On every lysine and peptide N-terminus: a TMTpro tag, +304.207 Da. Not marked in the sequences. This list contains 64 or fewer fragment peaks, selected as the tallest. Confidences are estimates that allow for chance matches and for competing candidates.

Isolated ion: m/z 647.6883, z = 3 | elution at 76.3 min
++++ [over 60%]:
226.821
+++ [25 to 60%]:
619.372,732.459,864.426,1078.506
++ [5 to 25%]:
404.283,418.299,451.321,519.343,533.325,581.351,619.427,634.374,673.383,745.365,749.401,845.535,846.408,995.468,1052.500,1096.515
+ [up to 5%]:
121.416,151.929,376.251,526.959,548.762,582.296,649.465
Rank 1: LTDDDMTIIE[-18.0106]GK
Match confidence: strong
Calculated monoisotopic mass: 1940.0422 Da | Precursor error: +0.5 ppm | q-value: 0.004 | Precursor neutral mass: 1940.043 Da | Residues whose order the peaks leave open: E10-G11
Matched peaks: y1 at 451.321, y3 at 619.372, y4 at 732.459, y5 at 845.535, b1 at 418.299, b2 at 519.343, b3 at 634.374, b4 at 749.401, b5 at 864.426, b6 at 995.468, b7 at 1096.515, b7-H2O at 1078.506

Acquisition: Protease for the digest: trypsin. Data were collected on Orbitrap Fusion Lumos.